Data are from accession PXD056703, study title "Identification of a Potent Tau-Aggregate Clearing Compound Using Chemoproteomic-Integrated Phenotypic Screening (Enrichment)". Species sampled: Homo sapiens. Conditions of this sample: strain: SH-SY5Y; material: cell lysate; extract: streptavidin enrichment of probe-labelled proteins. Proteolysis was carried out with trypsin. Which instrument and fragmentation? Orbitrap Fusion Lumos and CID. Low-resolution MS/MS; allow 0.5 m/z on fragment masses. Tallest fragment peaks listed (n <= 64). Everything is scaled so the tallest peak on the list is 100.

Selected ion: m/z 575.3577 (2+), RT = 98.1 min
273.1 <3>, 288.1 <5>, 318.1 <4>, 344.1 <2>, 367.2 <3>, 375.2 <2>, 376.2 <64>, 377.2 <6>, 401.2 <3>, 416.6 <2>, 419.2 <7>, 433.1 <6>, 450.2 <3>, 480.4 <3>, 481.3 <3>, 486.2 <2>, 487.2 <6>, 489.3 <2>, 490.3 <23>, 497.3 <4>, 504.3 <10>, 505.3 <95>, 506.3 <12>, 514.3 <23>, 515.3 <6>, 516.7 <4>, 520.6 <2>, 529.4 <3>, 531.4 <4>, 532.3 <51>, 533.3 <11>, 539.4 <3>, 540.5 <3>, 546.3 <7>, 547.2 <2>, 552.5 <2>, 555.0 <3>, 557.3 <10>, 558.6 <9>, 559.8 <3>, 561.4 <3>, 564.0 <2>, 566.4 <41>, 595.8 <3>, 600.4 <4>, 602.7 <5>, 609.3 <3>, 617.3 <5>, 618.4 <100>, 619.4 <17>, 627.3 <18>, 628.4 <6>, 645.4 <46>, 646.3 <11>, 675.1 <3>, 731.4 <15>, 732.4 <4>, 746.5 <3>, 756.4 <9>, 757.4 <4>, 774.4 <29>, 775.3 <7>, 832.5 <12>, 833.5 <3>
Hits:
1) VAFTLLEK[+229.1629] (0.99)
PTMs: a TMT 6/10/11-plex tag on K8; Chemical formula: C52[13C]4H93N10[15N]O14; Calculated mass: 1148.7008 Da; Precursor error: +0.0 ppm; Share of listed intensity explained: 84%; Backbone bonds with an ion: 6 of 7; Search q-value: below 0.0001; Protein: Synaptobrevin homolog YKT6 (YKT6, O15498); Species: Homo sapiens; Precursor neutral mass: 1148.701 Da
Assignments: y1 = 376.2, y2 = 505.3, y3 = 618.4, y4 = 731.4, y5 = 832.5, y6^2 = 490.3, b3 = 318.1, b4 = 419.2, b5 = 532.3, b6 = 645.4, b7 = 774.4, y3-18 = 600.4, b4-18 = 401.2, b5-18 = 514.3, b6-18 = 627.3, b7-18 = 756.4, a5 = 504.3, a7 = 746.5, prec-18^2 = 566.4, y1 M+1 = 377.2, y2 M+1 = 506.3, b5-18 M+1 = 515.3, b5 M+1 = 533.3, y3 M+1 = 619.4, b6-18 M+1 = 628.4, b6 M+1 = 646.3, y4 M+1 = 732.4, b7-18 M+1 = 757.4, b7 M+1 = 775.3, y5 M+1 = 833.5